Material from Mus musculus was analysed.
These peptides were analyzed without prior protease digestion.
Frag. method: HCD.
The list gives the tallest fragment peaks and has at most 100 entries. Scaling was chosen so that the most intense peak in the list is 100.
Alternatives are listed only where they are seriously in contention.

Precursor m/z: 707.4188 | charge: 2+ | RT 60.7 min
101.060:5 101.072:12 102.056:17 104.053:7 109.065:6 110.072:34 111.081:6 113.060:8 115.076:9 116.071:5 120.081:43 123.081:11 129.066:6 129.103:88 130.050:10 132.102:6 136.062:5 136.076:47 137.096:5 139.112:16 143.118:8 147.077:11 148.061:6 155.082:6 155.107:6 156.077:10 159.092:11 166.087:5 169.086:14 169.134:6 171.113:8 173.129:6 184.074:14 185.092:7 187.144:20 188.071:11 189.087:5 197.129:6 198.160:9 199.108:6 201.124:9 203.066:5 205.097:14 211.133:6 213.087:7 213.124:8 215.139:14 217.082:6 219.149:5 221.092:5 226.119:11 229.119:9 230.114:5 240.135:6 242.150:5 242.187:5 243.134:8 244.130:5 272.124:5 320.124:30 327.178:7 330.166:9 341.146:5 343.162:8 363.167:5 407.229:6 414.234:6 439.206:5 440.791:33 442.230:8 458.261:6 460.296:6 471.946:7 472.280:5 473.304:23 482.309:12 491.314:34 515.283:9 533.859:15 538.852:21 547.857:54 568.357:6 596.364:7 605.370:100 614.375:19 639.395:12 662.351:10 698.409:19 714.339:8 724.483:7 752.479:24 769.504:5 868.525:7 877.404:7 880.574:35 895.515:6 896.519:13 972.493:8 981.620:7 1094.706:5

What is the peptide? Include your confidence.
[+42.0106]-AGRKLALKTIDW
Conf.: very strong, 99%

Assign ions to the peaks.
605.370,b11(2+)
547.857,b10(2+)
880.574,b8
491.314,b9(2+)
440.791,b8(2+)
320.124,y2
752.479,b7
538.852,b10-18(2+)
698.409,prec-18(2+)
205.097,y1
482.309,b9-18(2+)
639.395,b6
159.092,immonium W
662.351,y5
330.166,TID internal
981.620,b9
327.178,b3
596.364,b11-18(2+)
724.483,a7
458.261,KTID internal
568.357,b5
1094.706,b10

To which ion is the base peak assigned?
m/z 605.370 is b11(2+): the first 11 residues (AGRKLALKTID), charge 2+.